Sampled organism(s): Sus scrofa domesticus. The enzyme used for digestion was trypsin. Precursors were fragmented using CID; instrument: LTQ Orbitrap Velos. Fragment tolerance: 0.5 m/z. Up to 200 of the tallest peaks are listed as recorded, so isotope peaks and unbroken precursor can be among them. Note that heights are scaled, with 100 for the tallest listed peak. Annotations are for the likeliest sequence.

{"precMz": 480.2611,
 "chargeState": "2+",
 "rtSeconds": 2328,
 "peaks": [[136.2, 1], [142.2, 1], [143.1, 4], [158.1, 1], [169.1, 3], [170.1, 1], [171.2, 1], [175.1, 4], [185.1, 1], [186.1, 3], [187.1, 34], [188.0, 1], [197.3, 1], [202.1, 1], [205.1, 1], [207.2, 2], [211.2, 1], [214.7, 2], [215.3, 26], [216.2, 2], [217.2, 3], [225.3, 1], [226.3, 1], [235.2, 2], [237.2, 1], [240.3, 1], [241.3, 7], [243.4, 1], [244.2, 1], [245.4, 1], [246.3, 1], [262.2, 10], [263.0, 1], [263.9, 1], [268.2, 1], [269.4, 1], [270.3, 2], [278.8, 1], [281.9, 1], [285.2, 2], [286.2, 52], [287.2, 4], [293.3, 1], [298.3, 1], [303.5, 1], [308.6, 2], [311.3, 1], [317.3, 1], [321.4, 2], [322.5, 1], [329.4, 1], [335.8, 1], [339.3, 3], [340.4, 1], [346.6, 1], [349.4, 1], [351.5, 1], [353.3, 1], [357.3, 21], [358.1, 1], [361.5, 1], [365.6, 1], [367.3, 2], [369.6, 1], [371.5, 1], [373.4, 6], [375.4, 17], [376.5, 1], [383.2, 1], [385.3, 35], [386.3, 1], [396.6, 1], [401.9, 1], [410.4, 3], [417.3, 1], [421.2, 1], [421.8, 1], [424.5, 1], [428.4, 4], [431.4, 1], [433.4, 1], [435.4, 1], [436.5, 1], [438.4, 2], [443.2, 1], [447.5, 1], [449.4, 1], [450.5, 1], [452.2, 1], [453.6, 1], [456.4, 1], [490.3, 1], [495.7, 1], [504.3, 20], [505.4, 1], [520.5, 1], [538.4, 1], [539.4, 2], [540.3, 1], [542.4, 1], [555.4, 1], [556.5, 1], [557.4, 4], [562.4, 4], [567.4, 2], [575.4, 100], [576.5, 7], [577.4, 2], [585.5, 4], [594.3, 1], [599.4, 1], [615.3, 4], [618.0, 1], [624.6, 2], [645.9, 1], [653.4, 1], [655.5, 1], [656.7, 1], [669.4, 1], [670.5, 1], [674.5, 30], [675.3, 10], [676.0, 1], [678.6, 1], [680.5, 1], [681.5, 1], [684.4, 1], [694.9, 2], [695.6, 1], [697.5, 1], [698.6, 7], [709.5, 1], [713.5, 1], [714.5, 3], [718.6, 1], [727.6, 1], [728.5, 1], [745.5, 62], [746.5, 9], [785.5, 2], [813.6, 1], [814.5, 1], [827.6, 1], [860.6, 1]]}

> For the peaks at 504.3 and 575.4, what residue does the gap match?
The step is 71.1; alanine (A) has residue mass 71.0 and matches it.

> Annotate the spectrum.
- 175.1: y1
- 187.1: a2
- 215.3: b2
- 262.2: y2
- 286.2: b3
- 357.3: y3-H2O or a4
- 373.4: y7++
- 375.4: y3
- 376.5: y3 M+1
- 385.3: b4
- 386.3: b4 M+1
- 428.4: a5
- 438.4: b5-H2O
- 504.3: y4
- 505.4: y4 M+1
- 575.4: y5
- 576.5: y5 M+1
- 585.5: b6
- 674.5: y6
- 698.6: b7
- 745.5: y7
- 746.5: y7 M+1
- 785.5: b8

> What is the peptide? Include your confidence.
  DVAVAELSR (prob. 0.99)